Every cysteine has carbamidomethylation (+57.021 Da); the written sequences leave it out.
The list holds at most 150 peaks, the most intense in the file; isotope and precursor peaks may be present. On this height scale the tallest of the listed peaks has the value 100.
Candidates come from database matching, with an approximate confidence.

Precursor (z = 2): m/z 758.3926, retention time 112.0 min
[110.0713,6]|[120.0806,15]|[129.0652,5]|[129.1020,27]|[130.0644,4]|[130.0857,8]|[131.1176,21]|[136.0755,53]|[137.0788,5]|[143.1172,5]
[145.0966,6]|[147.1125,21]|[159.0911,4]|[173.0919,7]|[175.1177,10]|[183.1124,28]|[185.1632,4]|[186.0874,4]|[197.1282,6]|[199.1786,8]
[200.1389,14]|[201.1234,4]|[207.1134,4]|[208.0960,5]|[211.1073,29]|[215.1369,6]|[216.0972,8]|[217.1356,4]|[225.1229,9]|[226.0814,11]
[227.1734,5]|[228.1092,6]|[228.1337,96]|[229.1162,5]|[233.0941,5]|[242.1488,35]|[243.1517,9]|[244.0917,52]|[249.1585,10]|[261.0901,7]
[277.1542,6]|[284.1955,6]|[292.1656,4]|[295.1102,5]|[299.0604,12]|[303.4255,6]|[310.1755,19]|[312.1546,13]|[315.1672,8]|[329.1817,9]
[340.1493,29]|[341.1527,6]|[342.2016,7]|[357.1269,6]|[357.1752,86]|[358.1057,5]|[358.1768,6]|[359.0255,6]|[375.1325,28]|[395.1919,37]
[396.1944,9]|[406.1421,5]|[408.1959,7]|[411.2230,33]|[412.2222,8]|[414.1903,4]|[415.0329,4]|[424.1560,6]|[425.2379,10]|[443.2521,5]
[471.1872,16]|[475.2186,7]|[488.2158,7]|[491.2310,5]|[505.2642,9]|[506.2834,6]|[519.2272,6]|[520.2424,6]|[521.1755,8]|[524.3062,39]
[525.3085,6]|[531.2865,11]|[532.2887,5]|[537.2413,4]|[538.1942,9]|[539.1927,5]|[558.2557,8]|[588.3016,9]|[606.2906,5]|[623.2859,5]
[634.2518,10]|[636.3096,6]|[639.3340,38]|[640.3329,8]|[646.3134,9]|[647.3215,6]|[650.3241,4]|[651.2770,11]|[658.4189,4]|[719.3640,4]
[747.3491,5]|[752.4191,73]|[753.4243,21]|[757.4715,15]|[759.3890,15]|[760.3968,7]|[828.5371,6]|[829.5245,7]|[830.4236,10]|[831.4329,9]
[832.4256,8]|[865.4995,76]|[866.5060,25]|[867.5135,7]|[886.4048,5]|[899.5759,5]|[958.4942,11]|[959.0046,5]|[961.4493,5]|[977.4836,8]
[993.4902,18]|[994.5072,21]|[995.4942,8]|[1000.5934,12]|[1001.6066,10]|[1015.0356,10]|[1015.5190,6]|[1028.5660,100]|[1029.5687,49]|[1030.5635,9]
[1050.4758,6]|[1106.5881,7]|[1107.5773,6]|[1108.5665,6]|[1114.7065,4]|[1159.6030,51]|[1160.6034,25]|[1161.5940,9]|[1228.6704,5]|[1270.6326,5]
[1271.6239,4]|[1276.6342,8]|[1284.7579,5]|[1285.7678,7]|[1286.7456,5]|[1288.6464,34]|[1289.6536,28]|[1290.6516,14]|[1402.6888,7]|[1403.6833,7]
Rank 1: LNEMYILDLTYK
How sure: very strong
Modified residues: none | Molecular formula: C70H110N14O21S | Calculated mass: 1514.7691 Da | Error: +1.0 ppm | Matched intensity: 66% | Cleavages seen: 11 of 11 | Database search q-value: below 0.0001
Peak identities: 147.1125 [y1]; 310.1755 [y2]; 411.2230 [y3]; 524.3062 [y4]; 639.3340 [y5]; 752.4191 [y6]; 865.4995 [y7]; 1028.5660 [y8]; 1159.6030 [y9]; 1288.6464 [y10]; 1402.6888 [y11]; 228.1337 [b2]; 357.1752 [b3]; 488.2158 [b4]; 651.2770 [b5]; 129.1020 [y1-H2O]; 130.0857 [y1-NH3]; 292.1656 [y2-H2O]; 1270.6326 [y10-H2O]; 636.3096 [y10-NH3(2+)]; 211.1073 [b2-NH3]; 340.1493 [b3-NH3]; 471.1872 [b4-NH3]; 634.2518 [b5-NH3]; 200.1389 [a2]; 329.1817 [a3]; 623.2859 [a5]; 197.1282 [internal LT-H2O]; 199.1786 [internal IL-CO]; 201.1234 [internal LD-CO]; 215.1369 [internal LT]; 216.0972 [internal NE-CO]; 226.0814 [internal NE-H2O]; 227.1734 [internal IL]; 229.1162 [internal LD]; 233.0941 [internal EM-CO]; 244.0917 [internal NE]; 249.1585 [internal YI-CO]; 261.0901 [internal EM]; 277.1542 [internal YI]; 295.1102 [internal MY]; 342.2016 [internal ILD]; 375.1325 [internal NEM]; 406.1421 [internal EMY-H2O]; 408.1959 [internal MYI]; 424.1560 [internal EMY]; 443.2521 [internal LDLT]; 505.2642 [internal YILD]; 538.1942 [internal NEMY]; 136.0755 [Imm-Y]; 137.0788 [Imm-Y isotope]; 341.1527 [b3-NH3 isotope]; 358.1768 [b3 isotope]; 412.2222 [y3 isotope]; 525.3085 [y4 isotope]; 539.1927 [internal NEMY isotope]; 640.3329 [y5 isotope]; 753.4243 [y6 isotope]; 866.5060 [y7 isotope]; 867.5135 [y7 2nd isotope]; 1029.5687 [y8 isotope]; 1030.5635 [y8 2nd isotope]; 1160.6034 [y9 isotope]; 1289.6536 [y10 isotope]; 1290.6516 [y10 2nd isotope]; 1403.6833 [y11 isotope]

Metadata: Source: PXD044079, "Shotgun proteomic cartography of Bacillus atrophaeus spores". The material is from Bacillus atrophaeus ATCC 9372. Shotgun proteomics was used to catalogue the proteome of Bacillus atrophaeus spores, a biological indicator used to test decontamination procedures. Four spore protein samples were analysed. The sample: strain: ATCC 9372; material: spores; extract: SDS-PAGE single band, trypsin digest. Protein cleavage by trypsin. Instrument = Q Exactive HF.